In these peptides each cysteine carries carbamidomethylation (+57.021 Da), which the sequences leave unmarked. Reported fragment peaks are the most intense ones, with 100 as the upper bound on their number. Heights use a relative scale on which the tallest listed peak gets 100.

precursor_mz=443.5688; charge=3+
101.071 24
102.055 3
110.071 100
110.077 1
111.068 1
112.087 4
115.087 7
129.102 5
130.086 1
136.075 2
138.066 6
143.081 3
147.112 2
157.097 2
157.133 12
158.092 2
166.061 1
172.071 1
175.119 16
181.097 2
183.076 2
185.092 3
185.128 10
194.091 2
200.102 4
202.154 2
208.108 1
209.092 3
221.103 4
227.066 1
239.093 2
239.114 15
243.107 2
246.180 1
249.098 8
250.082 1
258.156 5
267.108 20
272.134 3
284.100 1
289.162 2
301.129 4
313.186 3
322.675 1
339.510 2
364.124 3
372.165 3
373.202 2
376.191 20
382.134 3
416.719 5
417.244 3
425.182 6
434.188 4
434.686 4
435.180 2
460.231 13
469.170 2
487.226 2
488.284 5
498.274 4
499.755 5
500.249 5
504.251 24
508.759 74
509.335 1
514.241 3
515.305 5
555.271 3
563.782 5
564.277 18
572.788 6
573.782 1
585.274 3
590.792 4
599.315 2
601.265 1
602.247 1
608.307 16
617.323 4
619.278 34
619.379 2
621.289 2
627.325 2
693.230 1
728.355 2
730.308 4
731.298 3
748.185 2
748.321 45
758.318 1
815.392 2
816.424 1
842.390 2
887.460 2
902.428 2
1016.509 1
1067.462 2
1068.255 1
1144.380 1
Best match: LAQPSSTEPSRR
Estimated probability: 99%
Next best: nothing close
Elemental formula: C54H93N19O20
Calculated mass: 1327.6844 Da
Mass error: +0.1 ppm
Explained intensity: 37%
Cleavages seen: 9 of 11
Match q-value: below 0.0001
Neutral mass: 1327.685 Da
Peak identities:
- imm Q, 101.071
- imm E, 102.055
- imm R-NH3, 112.087
- a2, 157.133
- y1-NH3, 158.092
- y1, 175.119
- b2, 185.128
- y4 2+, 258.156
- b3, 313.186
- y5 2+, 322.675
- y9 3+, 339.510
- y6 2+, 373.202
- y7 2+, 416.719
- y8 2+, 460.231
- y4-NH3, 498.274
- y9-H2O 2+, 499.755
- y9-NH3 2+, 500.249
- y9 2+, 508.759
- y4, 515.305
- y10-H2O 2+, 563.782
- y10-NH3 2+, 564.277
- y10 2+, 572.788
- y11 2+, 608.307
- y5-NH3, 627.325
- y7-NH3, 815.392
- y8-NH3, 902.428
- y9, 1016.509
Probable second peptide in the scan: AAYHAAQEAGNVK (3+), giving b2 143.081, y1 147.112, y2 246.180, y4 417.244, y5 488.284, b5 514.241, b6 585.274, y6 617.323, y8 816.424, y9 887.460

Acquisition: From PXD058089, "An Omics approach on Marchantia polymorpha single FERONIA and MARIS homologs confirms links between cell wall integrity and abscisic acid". The sample material stems from Marchantia polymorpha. The protease here was trypsin. Which instrument and fragmentation? Q Exactive Plus and HCD.